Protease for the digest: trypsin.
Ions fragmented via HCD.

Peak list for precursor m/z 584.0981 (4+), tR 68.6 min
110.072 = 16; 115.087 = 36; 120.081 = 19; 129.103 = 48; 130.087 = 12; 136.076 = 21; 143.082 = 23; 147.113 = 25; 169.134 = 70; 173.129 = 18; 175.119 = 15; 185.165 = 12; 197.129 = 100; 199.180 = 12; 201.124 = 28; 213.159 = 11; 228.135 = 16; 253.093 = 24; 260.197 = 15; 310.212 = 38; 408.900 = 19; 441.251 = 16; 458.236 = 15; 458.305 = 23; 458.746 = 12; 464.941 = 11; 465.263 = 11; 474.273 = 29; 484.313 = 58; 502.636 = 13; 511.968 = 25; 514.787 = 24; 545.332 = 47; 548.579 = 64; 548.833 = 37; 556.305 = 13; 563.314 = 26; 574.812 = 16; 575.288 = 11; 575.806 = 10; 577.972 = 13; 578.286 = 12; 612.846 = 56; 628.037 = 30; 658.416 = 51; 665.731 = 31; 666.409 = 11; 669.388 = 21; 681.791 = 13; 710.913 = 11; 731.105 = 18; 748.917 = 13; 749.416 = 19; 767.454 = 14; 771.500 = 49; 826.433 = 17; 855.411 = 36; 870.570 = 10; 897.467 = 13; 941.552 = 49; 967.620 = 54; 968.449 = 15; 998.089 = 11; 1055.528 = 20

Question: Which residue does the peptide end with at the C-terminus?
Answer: Lysine [K].

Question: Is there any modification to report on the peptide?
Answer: No, there is none to report.

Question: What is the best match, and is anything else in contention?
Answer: AAPVLPTTHNHKVPVLISPTLK, probability 99%

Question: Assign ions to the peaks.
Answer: 548.58 y20⁴⁺ | 484.31 y9²⁺ | 967.62 y9 | 658.42 y6 | 941.55 y17²⁺ | 771.50 y7 | 129.10 y1-H2O | 545.33 y5 | 310.21 PVL internal | 548.83 y20⁴⁺ 13C | 115.09 a2 | 665.73 y18³⁺ | 628.04 y17³⁺ | 147.11 y1 | 143.08 b2 | 731.11 y20³⁺ | 110.07 Imm-H | 260.20 y2 | 130.09 y1-NH3 | 998.09 y18²⁺ | 870.57 y8